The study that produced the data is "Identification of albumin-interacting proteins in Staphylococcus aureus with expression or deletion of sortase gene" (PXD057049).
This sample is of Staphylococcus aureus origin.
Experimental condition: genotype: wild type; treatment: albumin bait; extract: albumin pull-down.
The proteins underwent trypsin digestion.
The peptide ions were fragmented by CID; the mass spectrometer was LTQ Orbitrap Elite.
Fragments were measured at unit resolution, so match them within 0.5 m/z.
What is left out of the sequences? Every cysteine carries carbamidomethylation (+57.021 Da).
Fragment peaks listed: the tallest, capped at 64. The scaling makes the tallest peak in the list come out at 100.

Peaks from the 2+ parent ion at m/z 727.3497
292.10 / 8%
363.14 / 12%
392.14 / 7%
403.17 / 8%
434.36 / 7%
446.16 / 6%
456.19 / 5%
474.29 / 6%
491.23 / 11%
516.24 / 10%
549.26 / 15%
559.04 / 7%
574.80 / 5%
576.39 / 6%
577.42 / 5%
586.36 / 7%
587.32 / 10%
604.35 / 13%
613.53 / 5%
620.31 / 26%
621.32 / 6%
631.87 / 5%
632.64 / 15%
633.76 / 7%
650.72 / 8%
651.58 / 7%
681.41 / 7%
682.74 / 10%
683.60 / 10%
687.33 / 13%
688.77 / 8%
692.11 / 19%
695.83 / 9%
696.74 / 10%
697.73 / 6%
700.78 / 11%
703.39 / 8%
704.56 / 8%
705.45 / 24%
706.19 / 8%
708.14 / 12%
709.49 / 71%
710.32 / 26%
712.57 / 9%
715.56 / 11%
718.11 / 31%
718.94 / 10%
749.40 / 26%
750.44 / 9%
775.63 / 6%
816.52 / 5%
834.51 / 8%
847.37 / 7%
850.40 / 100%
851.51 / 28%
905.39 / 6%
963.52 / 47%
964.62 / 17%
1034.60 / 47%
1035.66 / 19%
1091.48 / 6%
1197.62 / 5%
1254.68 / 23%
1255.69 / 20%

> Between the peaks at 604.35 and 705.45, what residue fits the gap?
The spacing of 101.10 matches threonine (T), whose residue mass is 101.05.

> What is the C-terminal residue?
It is arginine (R).

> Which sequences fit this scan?
AQGYAITEADASTR - 0.99

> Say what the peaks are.
850.40 -> y8; 963.52 -> y9; 1034.60 -> y10; 718.11 -> precursor-H2O^2+; 851.51 -> y8 13C; 620.31 -> y6; 749.40 -> y7; 705.45 -> b7; 1254.68 -> y12; 1255.69 -> y12 13C; 1035.66 -> y10 13C; 692.11 -> y13^2+; 964.62 -> y9 13C; 549.26 -> y5; 604.35 -> b6; 687.33 -> b7-H2O; 363.14 -> y3; 491.23 -> b5; 587.32 -> b6-NH3; 750.44 -> y7 13C; 403.17 -> b4-NH3; 834.51 -> b8; 434.36 -> y4; 392.14 -> a4; 586.36 -> b6-H2O; 576.39 -> a6; 905.39 -> b9; 1091.48 -> b11; 474.29 -> b5-NH3; 621.32 -> y6 13C; 816.52 -> b8-H2O; 1197.62 -> y11